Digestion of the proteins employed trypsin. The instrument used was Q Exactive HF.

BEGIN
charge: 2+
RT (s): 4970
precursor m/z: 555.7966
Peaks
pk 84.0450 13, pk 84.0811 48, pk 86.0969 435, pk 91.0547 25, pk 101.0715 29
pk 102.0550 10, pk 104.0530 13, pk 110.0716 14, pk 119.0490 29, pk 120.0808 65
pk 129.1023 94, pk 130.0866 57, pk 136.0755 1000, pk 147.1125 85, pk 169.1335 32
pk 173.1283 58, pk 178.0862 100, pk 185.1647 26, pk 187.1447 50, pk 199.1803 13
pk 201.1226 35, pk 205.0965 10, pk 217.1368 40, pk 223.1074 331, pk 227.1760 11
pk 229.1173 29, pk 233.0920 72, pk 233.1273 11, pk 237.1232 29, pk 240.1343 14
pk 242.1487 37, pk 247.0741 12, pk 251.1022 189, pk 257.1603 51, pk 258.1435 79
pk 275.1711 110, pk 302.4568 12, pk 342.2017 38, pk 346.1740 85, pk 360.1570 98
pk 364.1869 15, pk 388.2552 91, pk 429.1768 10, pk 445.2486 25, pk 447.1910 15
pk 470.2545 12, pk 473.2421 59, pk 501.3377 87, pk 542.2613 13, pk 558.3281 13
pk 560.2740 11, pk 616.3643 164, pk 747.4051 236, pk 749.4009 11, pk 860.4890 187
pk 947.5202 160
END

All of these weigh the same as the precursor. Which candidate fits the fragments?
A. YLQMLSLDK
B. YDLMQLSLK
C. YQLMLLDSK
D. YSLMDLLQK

YSLMDLLQK (D). Series b and y, matched ions: 2 for A, 2 for B, 2 for C and 10 for D.

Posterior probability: 99%
Annotation: 136.08: imm. Y, 86.10: imm. L/I, 223.11: a(2)+, 747.41: y(6)+, 251.10: b(2)+, 860.49: y(7)+, 616.36: y(5)+, 947.52: y(8)+, 275.17: y(2)+, 360.16: internal-LMD, 129.10: y(1)-H2O+, 388.26: y(3)+, 501.34: y(4)+, 147.11: y(1)+, 346.17: b(3)-H2O+, 258.14: y(2)-NH3+, 233.09: b(2)-H2O+, 473.24: internal-LMDL, 173.13: internal-SL-CO, 130.09: y(1)-NH3+, 257.16: y(2)-H2O+, 84.08: imm. K-NH3, 342.20: internal-DLL, 242.15: internal-LQ, 201.12: internal-SL, 101.07: imm. Q, 229.12: internal-DL, 364.19: b(3)+, 447.19: internal-SLMD, 199.18: internal-LL-CO, 104.05: imm. M, 84.05: imm. Q-NH3, 247.07: internal-MD, 227.18: internal-LL